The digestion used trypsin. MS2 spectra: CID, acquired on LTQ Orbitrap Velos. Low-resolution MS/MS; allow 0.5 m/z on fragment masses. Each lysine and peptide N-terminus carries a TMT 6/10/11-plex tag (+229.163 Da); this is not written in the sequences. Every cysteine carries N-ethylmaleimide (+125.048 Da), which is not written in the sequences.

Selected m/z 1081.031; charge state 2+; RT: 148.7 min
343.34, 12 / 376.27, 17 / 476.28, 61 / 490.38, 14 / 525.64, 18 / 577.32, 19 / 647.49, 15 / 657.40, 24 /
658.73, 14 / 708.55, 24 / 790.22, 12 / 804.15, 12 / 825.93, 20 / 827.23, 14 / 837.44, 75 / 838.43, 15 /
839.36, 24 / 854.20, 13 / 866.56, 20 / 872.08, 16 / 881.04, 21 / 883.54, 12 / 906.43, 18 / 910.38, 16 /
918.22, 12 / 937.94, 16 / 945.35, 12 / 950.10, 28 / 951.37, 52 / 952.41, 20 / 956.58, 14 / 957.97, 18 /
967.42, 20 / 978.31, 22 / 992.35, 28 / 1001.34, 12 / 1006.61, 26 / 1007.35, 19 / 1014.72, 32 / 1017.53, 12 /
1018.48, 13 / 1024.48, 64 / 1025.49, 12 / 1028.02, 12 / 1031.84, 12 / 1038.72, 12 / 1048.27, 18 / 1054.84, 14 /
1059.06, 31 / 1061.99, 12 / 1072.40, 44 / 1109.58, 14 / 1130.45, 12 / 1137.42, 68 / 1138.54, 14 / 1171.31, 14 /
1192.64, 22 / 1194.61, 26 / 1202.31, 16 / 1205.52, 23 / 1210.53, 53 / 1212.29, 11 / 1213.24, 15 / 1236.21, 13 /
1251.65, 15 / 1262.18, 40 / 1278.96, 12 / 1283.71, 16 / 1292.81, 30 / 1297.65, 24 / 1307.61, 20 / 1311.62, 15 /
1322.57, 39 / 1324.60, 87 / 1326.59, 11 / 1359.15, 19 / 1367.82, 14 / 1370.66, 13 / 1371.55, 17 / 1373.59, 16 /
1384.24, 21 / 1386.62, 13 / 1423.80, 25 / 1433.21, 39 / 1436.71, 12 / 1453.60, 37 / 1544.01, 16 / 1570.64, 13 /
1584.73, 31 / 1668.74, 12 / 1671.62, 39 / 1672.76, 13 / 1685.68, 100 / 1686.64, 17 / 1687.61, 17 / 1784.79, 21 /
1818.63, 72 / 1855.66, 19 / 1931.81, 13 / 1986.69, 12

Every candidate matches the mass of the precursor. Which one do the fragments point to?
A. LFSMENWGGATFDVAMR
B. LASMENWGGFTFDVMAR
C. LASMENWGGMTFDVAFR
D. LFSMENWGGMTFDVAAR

Answer: A
Matched b and y ion counts: 27 for A, 12 for B, 5 for C and 19 for D.

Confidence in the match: near certain, 99%
Ions assigned: {"b13": 1685.68, "y12": 1324.60, "b5": 837.44, "y16": 1818.63, "b7": 1137.42, "y10": 1024.48, "y4": 476.28, "y11": 1210.53, "b6": 951.37, "precursor-H2O++": 1072.40, "y15": 1671.62, "b10": 1322.57, "y13": 1453.60, "y14": 1584.73, "b8": 1194.61, "b11": 1423.80, "b4": 708.55, "y7": 839.36, "b14": 1784.79, "y9": 967.42, "b6 iso1": 952.41, "y12-NH3": 1307.61, "b3": 577.32, "b13 iso1": 1686.64, "y8": 910.38, "b5 iso1": 838.43, "b9": 1251.65, "b7 iso1": 1138.54, "b2": 490.38, "a7": 1109.58, "y15 iso1": 1672.76, "b12": 1570.64, "b1": 343.34, "b13-NH3": 1668.74, "y10 iso1": 1025.49}